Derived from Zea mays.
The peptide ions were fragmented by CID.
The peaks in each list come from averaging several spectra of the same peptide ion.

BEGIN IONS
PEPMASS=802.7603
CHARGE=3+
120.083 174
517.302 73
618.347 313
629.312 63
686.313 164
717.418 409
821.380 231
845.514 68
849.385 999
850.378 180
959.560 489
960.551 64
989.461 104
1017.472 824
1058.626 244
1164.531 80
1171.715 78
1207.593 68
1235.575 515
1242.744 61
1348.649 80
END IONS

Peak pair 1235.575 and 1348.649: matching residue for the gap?
The gap comes to 113.074. The residue that fits is leucine or isoleucine (L/I), residue mass 113.084.

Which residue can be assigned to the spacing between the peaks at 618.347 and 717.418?
That is a gap of 99.071, so it matches valine (V) (residue mass 99.068).

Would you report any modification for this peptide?
No modifications to list.

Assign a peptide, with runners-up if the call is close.
1. VRDEEGYPAFALVNKVTGEALK (secure, 99%)

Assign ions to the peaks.
mz,ion
120.08,b2-NH3++
517.30,y5
618.35,y6
686.31,b6
717.42,y7
821.38,a7
845.51,y8
849.39,b7
850.38,b7 iso1
959.56,y9
960.55,y9 iso1
989.46,a9
1017.47,b9
1058.63,y10
1164.53,b10
1171.72,y11
1207.59,a11
1235.58,b11
1242.74,y12
1348.65,b12

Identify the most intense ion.
Peak at m/z 849.385, assigned b7: the first 7 residues (VRDEEGY), charge 1+.